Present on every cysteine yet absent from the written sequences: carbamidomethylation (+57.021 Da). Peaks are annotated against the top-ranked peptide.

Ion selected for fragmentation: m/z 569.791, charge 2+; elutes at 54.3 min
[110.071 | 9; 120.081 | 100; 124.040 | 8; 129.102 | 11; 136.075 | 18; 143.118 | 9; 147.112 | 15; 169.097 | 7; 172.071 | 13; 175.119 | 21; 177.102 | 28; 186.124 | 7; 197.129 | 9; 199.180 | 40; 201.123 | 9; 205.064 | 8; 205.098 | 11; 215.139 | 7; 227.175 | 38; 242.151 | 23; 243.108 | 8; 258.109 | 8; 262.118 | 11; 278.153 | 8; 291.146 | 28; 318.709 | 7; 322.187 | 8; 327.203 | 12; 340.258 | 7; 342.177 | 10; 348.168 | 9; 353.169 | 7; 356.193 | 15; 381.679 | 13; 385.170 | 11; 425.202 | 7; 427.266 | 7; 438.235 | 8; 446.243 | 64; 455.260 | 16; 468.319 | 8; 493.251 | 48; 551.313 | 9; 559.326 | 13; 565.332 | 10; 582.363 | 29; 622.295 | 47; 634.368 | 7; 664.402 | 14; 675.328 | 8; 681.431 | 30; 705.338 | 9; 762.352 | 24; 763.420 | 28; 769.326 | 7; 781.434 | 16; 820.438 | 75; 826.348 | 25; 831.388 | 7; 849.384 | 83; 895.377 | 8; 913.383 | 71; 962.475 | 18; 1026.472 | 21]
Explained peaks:
147.112 y(1) +K
278.153 y(2) +M
446.243 y(4) +PA
559.326 y(5) +L
763.420 y(7) +GF
820.438 y(8) +G
172.071 b(3) +GGG
129.102 y(1)-H2O
675.328 b(8)-H2O
262.118 int(GGF)
120.081 F immonium
Rank 1: GGGFGGFLPAMK
ID confidence: 0.99
Molecular formula: C53H79N13O13S
Intensity explained: 27%
Cleavages seen: 7 of 11
Stretches of unproven order: G6-F7, P9-A10
Probable co-eluting peptide: ILLQNVISGM[Oxidation]EGNFR, 3+, precursor 569.63. Ions: y(1) 175.119, b(2) 227.175, y(2) 322.187, b(3) 340.258, b(4) 468.319, y(4) 493.251, b(5) 582.363, y(5) 622.295, b(6) 681.431, y(6) 769.326, y(7) 826.348, y(8) 913.383, y(9) 1026.472

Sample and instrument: Taxon: Scophthalmus maximus. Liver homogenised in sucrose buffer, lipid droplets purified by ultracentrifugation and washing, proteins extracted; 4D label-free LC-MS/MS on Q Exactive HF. Experimental condition: material: liver lipid droplets; time: 48 hours post-injection; treatment: PBS injection (control). Proteins were digested with trypsin. Instrument = Q Exactive HF; fragmentation = HCD.